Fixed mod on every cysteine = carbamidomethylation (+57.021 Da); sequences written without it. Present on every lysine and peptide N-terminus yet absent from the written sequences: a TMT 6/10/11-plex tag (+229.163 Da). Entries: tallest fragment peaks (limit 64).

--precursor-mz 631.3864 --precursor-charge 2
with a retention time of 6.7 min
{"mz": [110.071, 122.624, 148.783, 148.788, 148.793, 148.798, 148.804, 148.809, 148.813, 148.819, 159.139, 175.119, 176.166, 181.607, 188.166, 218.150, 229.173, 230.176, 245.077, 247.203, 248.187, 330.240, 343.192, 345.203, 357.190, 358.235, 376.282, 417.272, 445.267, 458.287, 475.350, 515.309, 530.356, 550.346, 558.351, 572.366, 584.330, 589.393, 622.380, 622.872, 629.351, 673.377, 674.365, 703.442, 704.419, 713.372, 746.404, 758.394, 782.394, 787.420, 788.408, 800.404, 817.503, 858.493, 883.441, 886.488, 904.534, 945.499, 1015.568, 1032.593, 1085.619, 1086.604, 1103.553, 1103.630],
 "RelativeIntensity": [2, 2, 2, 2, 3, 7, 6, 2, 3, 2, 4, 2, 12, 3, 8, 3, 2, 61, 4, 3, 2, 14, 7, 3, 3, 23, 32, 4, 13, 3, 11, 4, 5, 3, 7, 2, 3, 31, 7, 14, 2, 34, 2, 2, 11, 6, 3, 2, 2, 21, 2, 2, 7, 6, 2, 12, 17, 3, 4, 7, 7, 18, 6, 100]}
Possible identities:
1. QSLDNVK (confidence 99%)
Modifications: only the fixed ones
Calculated monoisotopic mass: 1260.7443 Da
Bond coverage: 6 of 6
Species: Escherichia coli
Observed mass: 1260.758 Da
Residues whose order the peaks leave open: none
Interpreted peaks: 376.282 y1; 475.350 y2; 589.393 y3; 704.419 y4; 817.503 y5; 904.534 y6; 358.235 b1; 445.267 b2; 558.351 b3; 673.377 b4; 787.420 b5; 886.488 b6; 572.366 y3-17; 330.240 a1; 417.272 a2; 530.356 a3; 858.493 a6; 622.380 parent-18(2+); 622.872 parent-17(2+)

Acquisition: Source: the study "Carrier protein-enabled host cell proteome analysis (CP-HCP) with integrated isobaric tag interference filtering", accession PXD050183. Sampled organism(s): Escherichia coli. Digest: trypsin. Recorded with HCD fragmentation (instrument: Orbitrap Fusion).